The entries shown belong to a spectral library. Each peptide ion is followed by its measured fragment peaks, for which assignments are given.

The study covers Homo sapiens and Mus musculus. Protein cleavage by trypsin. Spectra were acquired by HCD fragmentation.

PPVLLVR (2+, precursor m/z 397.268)
[
120.081; I=13
126.055; I=55
158.092; I=15 "y1-17"
167.118; I=24 "a2"
169.133; I=250 "PV-28 internal"
175.119; I=104 "y1"
185.165; I=11 "VL-28 internal"
195.112; I=33 "b2"
197.128; I=160 "PV internal"
213.159; I=14 "VL internal"
221.129; I=13
257.161; I=18 "y2-17"
274.186; I=28 "y2"
294.181; I=20 "b3"
310.212; I=46 "PVL internal"
348.742; I=425 "y6^2"
370.245; I=15 "y3-17"
387.271; I=89 "y3"
407.262; I=18 "b4"
423.296; I=26 "PVLL internal"
483.327; I=12 "y4-17"
500.355; I=420 "y4"
520.347; I=20 "b5"
599.423; I=338 "y5"
652.353; I=13
679.451; I=27 "y6-17"
696.476; I=999 "y6"
]
Est. probability: 0.98